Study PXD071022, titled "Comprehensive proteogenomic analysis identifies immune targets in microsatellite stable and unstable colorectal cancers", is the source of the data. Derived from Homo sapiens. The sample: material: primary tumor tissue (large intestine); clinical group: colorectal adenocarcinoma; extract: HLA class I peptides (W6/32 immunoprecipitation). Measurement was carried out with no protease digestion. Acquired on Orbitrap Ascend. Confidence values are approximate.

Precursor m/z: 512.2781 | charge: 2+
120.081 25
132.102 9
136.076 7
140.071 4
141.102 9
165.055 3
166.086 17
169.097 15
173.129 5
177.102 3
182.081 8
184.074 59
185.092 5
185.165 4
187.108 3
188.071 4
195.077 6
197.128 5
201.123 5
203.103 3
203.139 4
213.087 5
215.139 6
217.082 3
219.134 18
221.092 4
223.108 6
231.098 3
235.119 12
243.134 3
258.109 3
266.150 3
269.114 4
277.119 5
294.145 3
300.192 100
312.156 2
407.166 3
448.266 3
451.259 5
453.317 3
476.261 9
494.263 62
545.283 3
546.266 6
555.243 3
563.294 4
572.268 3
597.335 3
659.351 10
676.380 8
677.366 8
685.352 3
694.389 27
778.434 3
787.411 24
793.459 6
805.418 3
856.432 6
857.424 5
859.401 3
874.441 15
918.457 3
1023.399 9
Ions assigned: 132.102 (y1 +L) | 219.134 (y2 +S) | 597.335 (y5 +HLQ) | 694.389 (y6 +P) | 793.459 (y7 +V) | 231.098 (b2 +ET) | 677.366 (b6) | 805.418 (b7 +Q) | 201.123 (y2-18) | 676.380 (y6-18) | 213.087 (b2-18) | 312.156 (b3-18) | 546.266 (b5-18) | 659.351 (b6-18) | 787.411 (b7-18) | 874.441 (b8-18) | 203.103 (a2) | 476.261 (internal PHLQ) | 563.294 (internal PHLQS)
Shortlist:
  ETVPHLQSL - confident
PTMs: none
Formula: C45H74N12O15
Calculated monoisotopic mass: 1022.5397 Da
Precursor error: +1.9 ppm
Bonds covered: 6 of 8
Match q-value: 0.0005
Neutral mass: 1022.542 Da